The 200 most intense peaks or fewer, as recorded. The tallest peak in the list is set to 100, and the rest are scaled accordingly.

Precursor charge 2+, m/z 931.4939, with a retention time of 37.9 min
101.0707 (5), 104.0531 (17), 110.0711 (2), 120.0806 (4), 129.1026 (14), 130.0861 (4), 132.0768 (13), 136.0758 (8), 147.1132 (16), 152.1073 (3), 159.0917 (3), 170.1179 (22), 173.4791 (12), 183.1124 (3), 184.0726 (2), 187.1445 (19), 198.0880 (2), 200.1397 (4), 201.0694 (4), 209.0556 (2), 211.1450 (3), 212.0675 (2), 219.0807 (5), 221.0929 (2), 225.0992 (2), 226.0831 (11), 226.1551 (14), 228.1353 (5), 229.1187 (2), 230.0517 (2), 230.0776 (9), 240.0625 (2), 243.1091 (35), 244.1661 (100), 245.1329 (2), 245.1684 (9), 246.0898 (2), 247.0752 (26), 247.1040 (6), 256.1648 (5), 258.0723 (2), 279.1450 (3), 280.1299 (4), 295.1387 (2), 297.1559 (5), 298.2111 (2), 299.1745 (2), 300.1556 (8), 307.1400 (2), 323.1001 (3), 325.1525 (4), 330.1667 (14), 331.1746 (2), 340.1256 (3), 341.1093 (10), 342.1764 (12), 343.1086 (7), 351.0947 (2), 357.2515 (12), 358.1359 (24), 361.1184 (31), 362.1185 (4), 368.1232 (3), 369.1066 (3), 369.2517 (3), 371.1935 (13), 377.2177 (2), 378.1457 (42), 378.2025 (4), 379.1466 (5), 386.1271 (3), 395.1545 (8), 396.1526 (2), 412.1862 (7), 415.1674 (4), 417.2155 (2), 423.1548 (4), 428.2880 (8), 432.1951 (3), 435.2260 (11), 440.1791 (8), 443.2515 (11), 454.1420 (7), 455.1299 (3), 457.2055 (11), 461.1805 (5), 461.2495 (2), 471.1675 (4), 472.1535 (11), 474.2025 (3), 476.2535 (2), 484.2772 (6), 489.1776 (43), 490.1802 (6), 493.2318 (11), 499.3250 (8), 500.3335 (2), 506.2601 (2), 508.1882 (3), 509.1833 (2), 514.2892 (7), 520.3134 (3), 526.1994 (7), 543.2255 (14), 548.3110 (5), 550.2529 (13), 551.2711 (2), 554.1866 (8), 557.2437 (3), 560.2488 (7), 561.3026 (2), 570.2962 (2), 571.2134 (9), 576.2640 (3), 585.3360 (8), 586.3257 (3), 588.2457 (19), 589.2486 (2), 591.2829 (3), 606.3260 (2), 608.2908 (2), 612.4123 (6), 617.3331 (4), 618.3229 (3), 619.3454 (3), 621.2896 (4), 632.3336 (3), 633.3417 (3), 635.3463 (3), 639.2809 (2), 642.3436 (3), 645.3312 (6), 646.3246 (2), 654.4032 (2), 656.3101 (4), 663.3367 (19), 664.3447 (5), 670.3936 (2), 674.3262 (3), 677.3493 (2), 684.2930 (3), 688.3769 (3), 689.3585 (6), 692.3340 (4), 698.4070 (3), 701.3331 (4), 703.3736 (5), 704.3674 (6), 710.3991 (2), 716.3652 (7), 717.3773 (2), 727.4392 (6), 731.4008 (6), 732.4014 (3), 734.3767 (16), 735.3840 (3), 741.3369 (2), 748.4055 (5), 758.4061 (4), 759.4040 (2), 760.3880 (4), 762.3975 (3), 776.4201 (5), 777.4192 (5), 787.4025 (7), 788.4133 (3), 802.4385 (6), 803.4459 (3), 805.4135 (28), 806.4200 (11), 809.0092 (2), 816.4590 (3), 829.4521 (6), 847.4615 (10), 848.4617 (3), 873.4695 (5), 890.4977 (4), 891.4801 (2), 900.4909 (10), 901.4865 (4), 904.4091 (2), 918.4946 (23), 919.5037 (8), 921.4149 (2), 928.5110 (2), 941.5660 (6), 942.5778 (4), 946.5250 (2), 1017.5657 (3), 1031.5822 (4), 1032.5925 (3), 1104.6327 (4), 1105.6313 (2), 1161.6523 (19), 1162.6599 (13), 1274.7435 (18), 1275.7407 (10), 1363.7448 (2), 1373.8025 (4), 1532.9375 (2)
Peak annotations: 147.1132 y1 +K, 244.1661 y2 +P, 357.2515 y3 +I, 428.2880 y4 +A, 499.3250 y5 +A, 612.4123 y6 +L, 727.4392 y7 +D, 941.5660 y8 +K(+86.04), 1104.6327 y9 +Y, 1161.6523 y10 +G, 1274.7435 y11 +L, 1373.8025 y12 +V, 247.0752 b2 +MD, 361.1184 b3 +N, 489.1776 b4 +Q, 588.2457 b5 +V, 701.3331 b6 +L, 921.4149 b8 +GY, 129.1026 y1-H2O, 130.0861 y1-NH3, 226.1551 y2-H2O, 343.1086 b3-H2O, 471.1675 b4-H2O, 472.1535 b4-NH3, 219.0807 a2, 461.1805 a4, 560.2488 a5, 256.1648 LAA internal, 300.1556 DLA internal, 342.1764 NQV internal, 358.1359 DNQ internal, 369.2517 LAAI internal, 371.1935 DLAA internal, 435.2260 GYK(+86.04) internal, 443.2515 K(+86.04)DL internal, 457.2055 DNQV internal, 493.2318 YK(+86.04)D internal, 514.2892 K(+86.04)DLA internal, 548.3110 LGYK(+86.04) internal, 550.2529 GYK(+86.04)D internal, 101.0707 imm(Q), 104.0531 imm(M), 136.0758 imm(Y), 245.1684 y2 13C, 362.1185 b3 13C, 490.1802 b4 13C, 589.2486 b5 13C, 942.5778 y8 13C, 1105.6313 y9 13C, 1162.6599 y10 13C, 1275.7407 y11 13C
Likeliest peptide: MDNQVLGYK(+86.04)DLAAIPK
Assignment confidence: 90%
Mods: hydroxyisobutyrylation on K9 | Mass error: +4.1 ppm | Share of listed intensity explained: 44% | Backbone bonds with an ion: 14 of 15 | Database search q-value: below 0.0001 | Order not fixed by the main ion series: M1-D2

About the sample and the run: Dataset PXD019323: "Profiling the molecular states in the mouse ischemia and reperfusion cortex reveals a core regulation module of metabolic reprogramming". The sample comes from Mus musculus. enzyme=trypsin. Which instrument and fragmentation? Q Exactive Plus and HCD.